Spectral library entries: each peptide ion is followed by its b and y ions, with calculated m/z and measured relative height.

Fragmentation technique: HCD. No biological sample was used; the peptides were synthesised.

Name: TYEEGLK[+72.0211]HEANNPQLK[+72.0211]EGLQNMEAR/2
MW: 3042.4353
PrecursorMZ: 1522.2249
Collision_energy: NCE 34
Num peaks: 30
175.119 28 y1
246.156 51 y2
265.118 11 b2
375.199 11 y3
394.161 7 b3
506.239 16 y4
523.203 5 b4
580.225 8 b5
620.282 24 y5
693.309 12 b6
748.341 23 y6
861.425 11 y7
893.425 12 b7
918.446 75 y8
1030.484 38 b8
1047.489 54 y9
1076.016 13 y18 2+
1159.527 44 b9
1230.564 21 b10
1247.605 58 y10
1325.648 5 y22 2+
1344.607 17 b11
1360.689 29 y11
1458.650 29 b12
1488.748 6 y12
1585.800 100 y13
1699.843 22 y14
1796.845 6 b15
1813.886 14 y15
1884.923 25 y16

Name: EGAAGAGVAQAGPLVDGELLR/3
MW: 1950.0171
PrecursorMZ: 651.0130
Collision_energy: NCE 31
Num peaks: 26
175.119 55 y1
258.108 31 b3
288.203 20 y2
329.146 14 b4
401.287 17 y3
457.204 9 b6
506.295 35 y9 2+
514.226 22 b7
530.330 3 y4
534.806 8 y10 2+
587.351 65 y5
613.294 27 b8
634.354 7 y12 2+
684.331 23 b9
702.378 100 y6
801.446 86 y7
812.390 15 b10
883.427 19 b11
911.495 5 y20 2+
914.531 19 y8
940.448 23 b12
1011.583 73 y9
1037.501 1 b13
1068.605 63 y10
1139.642 20 y11
1338.738 1 y13

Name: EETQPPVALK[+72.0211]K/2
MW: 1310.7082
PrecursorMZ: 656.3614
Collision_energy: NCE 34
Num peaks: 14
147.113 8 y1
259.092 16 b2
347.229 11 y2
360.140 3 b3
364.239 4 y6 2+
412.766 20 y7 2+
460.313 8 y3
488.199 1 b4
531.350 12 y4
630.419 1 y5
727.471 19 y6
824.524 100 y7
952.583 1 y8
1053.630 3 y9

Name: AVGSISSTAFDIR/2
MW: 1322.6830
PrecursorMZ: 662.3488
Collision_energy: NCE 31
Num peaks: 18
171.113 58 b2
175.119 43 y1
228.134 28 b3
288.203 95 y2
315.166 25 b4
403.230 7 y3
405.211 1 y7 2+
428.250 2 b5
505.269 7 y9 2+
621.336 25 y5
626.830 2 y12 2+
722.383 18 y6
809.415 40 y7
896.447 100 y8
1009.531 25 y9
1036.495 1 b11
1096.563 14 y10
1153.585 47 y11

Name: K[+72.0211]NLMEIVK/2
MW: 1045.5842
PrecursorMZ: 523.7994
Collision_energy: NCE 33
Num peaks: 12
147.113 100 y1
246.181 47 y2
310.178 23 y5 2+
315.166 58 b2
359.265 24 y3
428.250 38 b3
488.308 25 y4
559.291 6 b4
619.348 45 y5
732.432 75 y6
801.417 7 b6
846.475 69 y7

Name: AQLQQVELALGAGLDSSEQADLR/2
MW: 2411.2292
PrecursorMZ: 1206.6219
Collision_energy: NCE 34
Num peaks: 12
175.119 30 y1
200.103 60 b2
288.203 100 y2
313.187 20 b3
602.326 12 y5
905.432 32 y8
1190.565 38 y11
1261.602 14 y12
1318.623 48 y13
1431.707 28 y14
1502.745 17 y15
1744.871 16 y17

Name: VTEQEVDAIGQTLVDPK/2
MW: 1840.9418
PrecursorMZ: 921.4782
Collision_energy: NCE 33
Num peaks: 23
147.113 13 y1
201.123 15 b2
244.166 100 y2
330.166 13 b3
359.193 17 y3
429.240 6 y8 2+
458.225 10 b4
458.261 10 y4
571.345 15 y5
587.267 22 b5
672.393 13 y6
686.336 8 b6
800.451 3 y7
801.362 7 b7
857.473 58 y8
872.400 7 b8
970.557 24 y9
985.484 4 b9
1041.594 17 y10
1156.621 40 y11
1255.689 20 y12
1384.732 11 y13
1641.833 9 y15